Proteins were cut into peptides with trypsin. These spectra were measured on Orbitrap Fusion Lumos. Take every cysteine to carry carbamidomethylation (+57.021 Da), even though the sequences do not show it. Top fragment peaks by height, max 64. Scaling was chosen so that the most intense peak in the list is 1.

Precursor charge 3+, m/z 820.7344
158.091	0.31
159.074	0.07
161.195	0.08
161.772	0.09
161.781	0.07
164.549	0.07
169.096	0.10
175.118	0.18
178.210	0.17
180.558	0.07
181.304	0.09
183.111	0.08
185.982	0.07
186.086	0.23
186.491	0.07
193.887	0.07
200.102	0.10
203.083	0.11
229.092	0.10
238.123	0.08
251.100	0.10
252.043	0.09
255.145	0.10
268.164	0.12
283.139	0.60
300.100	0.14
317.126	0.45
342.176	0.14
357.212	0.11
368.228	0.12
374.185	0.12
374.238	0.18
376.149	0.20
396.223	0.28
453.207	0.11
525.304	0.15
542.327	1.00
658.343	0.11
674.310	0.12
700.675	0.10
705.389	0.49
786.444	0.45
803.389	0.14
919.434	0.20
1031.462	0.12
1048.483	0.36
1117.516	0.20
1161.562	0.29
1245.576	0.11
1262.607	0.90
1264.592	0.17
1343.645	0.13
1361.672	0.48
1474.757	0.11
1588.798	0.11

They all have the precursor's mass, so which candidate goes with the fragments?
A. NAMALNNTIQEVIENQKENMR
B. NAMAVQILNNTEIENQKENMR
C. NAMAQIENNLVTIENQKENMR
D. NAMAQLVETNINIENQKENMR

Answer C: NAMAQIENNLVTIENQKENMR. Ion matches (b and y): 6 for A, 6 for B, 10 for C and 6 for D.

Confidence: 99%
Peak assignments:
* 1262.607 = y10
* 1361.672 = y11
* 317.126 = b3
* 1048.483 = y8
* 158.091 = a2
* 1161.562 = y9
* 186.086 = b2
* 919.434 = y7
* 175.118 = y1
* 342.176 = int NNL
* 300.100 = b3-NH3
* 1588.798 = y13
* 1474.757 = y12
* 1245.576 = y10-NH3